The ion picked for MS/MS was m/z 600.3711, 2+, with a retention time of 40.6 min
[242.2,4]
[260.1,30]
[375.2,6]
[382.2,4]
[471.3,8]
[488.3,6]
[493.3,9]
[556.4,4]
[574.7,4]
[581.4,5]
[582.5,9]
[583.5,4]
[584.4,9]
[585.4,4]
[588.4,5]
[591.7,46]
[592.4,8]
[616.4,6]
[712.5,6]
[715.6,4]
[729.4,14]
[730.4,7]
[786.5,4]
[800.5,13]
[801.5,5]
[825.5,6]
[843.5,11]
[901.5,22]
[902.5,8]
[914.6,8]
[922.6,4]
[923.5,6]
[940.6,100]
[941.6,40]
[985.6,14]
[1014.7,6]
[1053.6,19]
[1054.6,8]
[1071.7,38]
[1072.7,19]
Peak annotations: 242.2 (y2-H2O) | 260.1 (y2) | 375.2 (y3) | 382.2 (b4-H2O) | 488.3 (y4) | 556.4 (a6) | 584.4 (b6) | 585.4 (b6 13C) | 591.7 (precursor-H2O^2) | 616.4 (y5) | 729.4 (y6) | 730.4 (y6 13C) | 800.5 (y7) | 801.5 (y7 13C) | 825.5 (b8) | 901.5 (y8) | 902.5 (y8 13C) | 922.6 (b9-H2O) | 923.5 (b9-NH3) | 940.6 (b9) | 941.6 (b9 13C) | 1014.7 (y9) | 1053.6 (b10) | 1071.7 (y10) | 1072.7 (y10 13C)
Ranking:
1. KGITAIQLDLK	0.99
Monoisotopic mass: 1198.7285 Da
Error: -0.7 ppm
Intensity explained: 80%
Bonds covered: 10 of 10
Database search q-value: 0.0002
Residues the ladder does not order: none

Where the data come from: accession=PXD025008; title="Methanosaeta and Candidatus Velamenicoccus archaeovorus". Conditions of this sample: run type: fraction series; organism: Methanosaeta and Candidatus Velamenicoccus archaeovorus (enrichment culture); material: cells; medium: methanogenic medium with limonene as carbon source; extract: 10 000 S pellet (10kS cells); fraction: gel slice 04. The protease here was trypsin. Tandem mass spectra were obtained on LTQ Orbitrap Velos by means of CID fragmentation. Fragment m/z values are accurate only to about 0.5.